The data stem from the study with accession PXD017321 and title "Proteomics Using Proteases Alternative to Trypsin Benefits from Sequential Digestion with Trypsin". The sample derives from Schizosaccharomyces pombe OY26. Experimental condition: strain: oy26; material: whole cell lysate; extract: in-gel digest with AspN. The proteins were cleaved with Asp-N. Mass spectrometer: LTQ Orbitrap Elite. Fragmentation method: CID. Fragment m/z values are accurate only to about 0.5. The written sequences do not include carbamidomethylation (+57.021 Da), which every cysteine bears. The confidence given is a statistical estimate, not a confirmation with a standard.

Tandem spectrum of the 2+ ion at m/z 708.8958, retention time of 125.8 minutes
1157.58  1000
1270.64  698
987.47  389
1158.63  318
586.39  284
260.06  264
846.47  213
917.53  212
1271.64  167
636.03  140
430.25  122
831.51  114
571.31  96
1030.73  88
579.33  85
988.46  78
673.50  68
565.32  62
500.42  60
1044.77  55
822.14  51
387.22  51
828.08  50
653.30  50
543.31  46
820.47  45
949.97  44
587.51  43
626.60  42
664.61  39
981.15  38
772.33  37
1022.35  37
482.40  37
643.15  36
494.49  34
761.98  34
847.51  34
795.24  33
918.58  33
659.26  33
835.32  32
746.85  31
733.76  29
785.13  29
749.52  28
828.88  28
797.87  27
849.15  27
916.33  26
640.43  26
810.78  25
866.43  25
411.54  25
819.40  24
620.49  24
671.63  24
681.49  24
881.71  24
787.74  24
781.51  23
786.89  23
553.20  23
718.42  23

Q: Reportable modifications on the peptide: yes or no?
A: No modification to report.

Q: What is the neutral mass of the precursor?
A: By the relation M = (m/z − 1.00728) × 2, M is 1415.777 Da.

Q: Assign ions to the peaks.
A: 260.06 is y2 +IQ, 430.25 is y4 +GL, 586.39 is y5 +R, 846.47 is y7 +FL, 917.53 is y8 +A, 1030.73 is y9 +I, 387.22 is b4, 500.42 is b5 +I, 571.31 is b6 +A, 718.42 is b7 +F, 831.51 is b8 +L, 987.47 is b9 +R, 1157.58 is b11 +GL, 579.33 is b11++, 1270.64 is b12 +I, 636.03 is b12++, 681.49 is y6-H2O, 553.20 is b6-H2O, 543.31 is a6, 587.51 is y5 iso1, 847.51 is y7 iso1, 918.58 is y8 iso1, 988.46 is b9 iso1, 1158.63 is b11 iso1, 1271.64 is b12 iso1

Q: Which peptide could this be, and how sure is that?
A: DAAEIAFLRGLIQ
How sure: 0.99

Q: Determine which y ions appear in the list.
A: y2, y4, y5, y7, y8 and y9.

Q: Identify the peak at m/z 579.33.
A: The identity of the m/z 579.33 peak is b11++: the first 11 residues (DAAEIAFLRGL), charge 2+.

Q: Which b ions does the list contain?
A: b4, b5, b6, b7, b8, b9, b11 and b12.

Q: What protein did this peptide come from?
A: Glutamate synthase [NADH] (glt1, Q9C102), residues 1509 to 1521.